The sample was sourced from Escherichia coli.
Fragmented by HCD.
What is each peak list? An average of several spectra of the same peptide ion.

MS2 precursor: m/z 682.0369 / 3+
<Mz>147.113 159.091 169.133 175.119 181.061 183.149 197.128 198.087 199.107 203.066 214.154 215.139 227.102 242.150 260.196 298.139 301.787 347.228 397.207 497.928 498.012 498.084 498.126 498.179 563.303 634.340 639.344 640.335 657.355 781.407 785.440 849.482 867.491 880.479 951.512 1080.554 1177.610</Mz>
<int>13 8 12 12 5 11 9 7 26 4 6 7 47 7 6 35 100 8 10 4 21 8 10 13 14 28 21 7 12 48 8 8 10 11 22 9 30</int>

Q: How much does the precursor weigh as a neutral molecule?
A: Take the m/z, subtract 1.00728, multiply what remains by 3, and you get 2043.089 Da.

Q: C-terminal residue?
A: Residue: lysine (K).

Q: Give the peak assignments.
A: y(1) +K = 147.113; y(2) +L = 260.196; y(3) +S = 347.228; y(5) +TD = 563.303; y(6) +A = 634.340; y(7) +F = 781.407; y(8) +V = 880.479; y(9) +A = 951.512; y(10) +E = 1080.554; y(11) +P = 1177.610; b(2) +QL = 242.150; b(6) = 657.355; b(8) +PL = 867.491; b(6)-H2O = 639.344; b(6)-NH3 = 640.335; b(8)-H2O = 849.482; a(2) = 214.154; internal-PE-CO = 199.107; internal-DS = 203.066; internal-PE = 227.102; internal-PEA = 298.139; internal-PEAV = 397.207

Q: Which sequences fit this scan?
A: QLLSQSPLPEAVFATDSLK
Chance of being right: 0.99
Not ruled out: none

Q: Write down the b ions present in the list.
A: b2, b6 and b8.